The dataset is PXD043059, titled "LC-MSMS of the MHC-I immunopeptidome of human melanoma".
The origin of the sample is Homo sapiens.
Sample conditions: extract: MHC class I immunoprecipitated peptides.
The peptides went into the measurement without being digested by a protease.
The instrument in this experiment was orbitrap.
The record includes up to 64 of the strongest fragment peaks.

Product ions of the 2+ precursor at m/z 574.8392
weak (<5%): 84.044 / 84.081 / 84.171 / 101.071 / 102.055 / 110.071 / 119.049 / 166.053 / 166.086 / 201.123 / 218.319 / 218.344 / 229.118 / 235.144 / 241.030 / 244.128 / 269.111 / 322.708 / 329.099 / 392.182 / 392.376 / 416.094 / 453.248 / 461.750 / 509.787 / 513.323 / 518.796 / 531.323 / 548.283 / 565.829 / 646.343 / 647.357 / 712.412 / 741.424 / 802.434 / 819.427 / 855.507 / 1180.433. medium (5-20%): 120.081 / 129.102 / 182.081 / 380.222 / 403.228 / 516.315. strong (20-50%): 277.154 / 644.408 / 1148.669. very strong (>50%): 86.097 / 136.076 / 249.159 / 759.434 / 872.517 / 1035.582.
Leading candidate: IYLDKIRDL (almost certain)
Modified residues: none
Chemical formula: C53H89N13O15
Theoretical neutral mass: 1147.6601 Da
Share of listed intensity explained: 87%
Cleavages seen: 6 of 8
Neutral mass: 1147.664 Da
Identified fragments:
- immonium K-NH3, 84.081
- immonium L/I, 86.097
- immonium Y, 136.076
- y2-H2O, 229.118
- internal DK, 244.128
- a2, 249.159
- b2, 277.154
- y5++, 322.708
- y6++, 380.222
- internal YLD, 392.182
- y3, 403.228
- y8-NH3++, 509.787
- y4, 516.315
- precursor-H2O++, 565.829
- y5, 644.408
- y6-H2O, 741.424
- y6, 759.434
- y7, 872.517
- y8, 1035.582
- precursor, 1148.669